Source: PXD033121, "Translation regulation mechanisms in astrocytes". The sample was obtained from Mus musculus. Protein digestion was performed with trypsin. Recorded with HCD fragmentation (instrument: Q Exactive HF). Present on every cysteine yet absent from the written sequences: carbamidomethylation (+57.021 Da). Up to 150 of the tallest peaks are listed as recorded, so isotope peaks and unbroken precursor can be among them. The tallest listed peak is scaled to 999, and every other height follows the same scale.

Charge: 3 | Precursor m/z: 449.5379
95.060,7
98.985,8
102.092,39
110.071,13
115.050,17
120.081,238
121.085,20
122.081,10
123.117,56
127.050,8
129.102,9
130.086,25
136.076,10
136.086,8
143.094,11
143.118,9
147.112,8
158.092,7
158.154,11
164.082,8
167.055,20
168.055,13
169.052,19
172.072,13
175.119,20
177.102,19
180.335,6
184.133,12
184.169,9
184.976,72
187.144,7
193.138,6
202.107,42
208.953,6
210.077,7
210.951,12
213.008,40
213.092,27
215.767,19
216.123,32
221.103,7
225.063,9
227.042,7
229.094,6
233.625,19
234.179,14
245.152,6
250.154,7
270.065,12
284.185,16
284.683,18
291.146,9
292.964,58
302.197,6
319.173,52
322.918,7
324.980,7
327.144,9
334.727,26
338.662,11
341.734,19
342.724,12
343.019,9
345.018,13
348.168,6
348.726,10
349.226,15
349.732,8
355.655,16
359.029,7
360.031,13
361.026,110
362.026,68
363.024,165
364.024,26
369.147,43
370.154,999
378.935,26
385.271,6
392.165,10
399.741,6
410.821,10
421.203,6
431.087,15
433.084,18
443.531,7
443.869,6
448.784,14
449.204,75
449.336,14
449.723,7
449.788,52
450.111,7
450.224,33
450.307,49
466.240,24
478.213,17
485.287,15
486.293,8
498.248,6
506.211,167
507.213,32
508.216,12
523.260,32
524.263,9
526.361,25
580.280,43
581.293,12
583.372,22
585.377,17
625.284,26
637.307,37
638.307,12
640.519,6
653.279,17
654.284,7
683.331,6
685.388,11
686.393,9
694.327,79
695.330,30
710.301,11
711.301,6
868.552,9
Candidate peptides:
1. (+26.02)-HGGGGGGFGGGGFGSR: 0.75
2. something unlisted: 0.25
Observed mass: 1345.592 Da
Marked peaks: imm. H (110.071), imm. F (120.081), imm. F isotope (121.085), a1 (136.086), y1-NH3 (158.092), b1 (164.082), int. GGG (172.072), y1 (175.119), b2 (221.103), int. GGGG (229.094), y4 2+ (233.625), y3 (319.173), b8 2+ (327.144), y8-H2O 2+ (338.662), b9 2+ (355.655), b5 (392.165), y9 2+ (421.203), p-H2O 3+ (443.531), p-H2O 3+ isotope (443.869), y4 (466.240), a7 (478.213), b7 (506.211), b7 isotope (507.213), b7 2nd isotope (508.216), y5 (523.260), y5 isotope (524.263), y6 (580.280), a8 (625.284), y7 (637.307), y7 isotope (638.307), b8 (653.279), b8 isotope (654.284), y8 (694.327), y8 isotope (695.330), b9 (710.301), b9 isotope (711.301)